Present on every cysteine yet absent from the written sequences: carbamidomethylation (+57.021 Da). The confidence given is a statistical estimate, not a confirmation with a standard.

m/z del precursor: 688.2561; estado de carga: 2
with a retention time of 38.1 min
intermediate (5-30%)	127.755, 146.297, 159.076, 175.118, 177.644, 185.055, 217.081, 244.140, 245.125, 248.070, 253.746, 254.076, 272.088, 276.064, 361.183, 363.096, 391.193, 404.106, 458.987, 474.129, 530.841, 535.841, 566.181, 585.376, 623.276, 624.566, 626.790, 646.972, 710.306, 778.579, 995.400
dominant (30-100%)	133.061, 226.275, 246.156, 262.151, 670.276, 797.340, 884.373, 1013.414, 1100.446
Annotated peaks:
175.118 → y1
246.156 → y2
361.183 → y3
623.276 → y5
710.306 → y6
797.340 → y7
884.373 → y8
1013.414 → y9
1100.446 → y10
276.064 → b2
363.096 → b3
995.400 → y9-18
474.129 → b4-18
248.070 → a2
217.081 → int. SE
Top candidate: DCSESSSFDDAR, probability 99%
Precursor error: -1.3 ppm
Explained intensity: 50%
Cleavages seen: 9 of 11
Protein match: Uncharacterized protein (CHLRE_12g497350v5, A0A2K3D3G3)
Protein positions: 487-498
Organism: Chlamydomonas reinhardtii
Precursor neutral mass: 1374.498 Da
Order not shown by the fragments: D1-C2, F8-D9

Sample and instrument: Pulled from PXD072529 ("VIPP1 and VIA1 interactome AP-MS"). Species in the dataset: Synechocystis sp. PCC 6803 and Chlamydomonas reinhardtii. Conditions of this sample: extract: co-immunoprecipitation eluate, in-gel trypsin digest. Proteolysis was carried out with trypsin. Fragmented by HCD.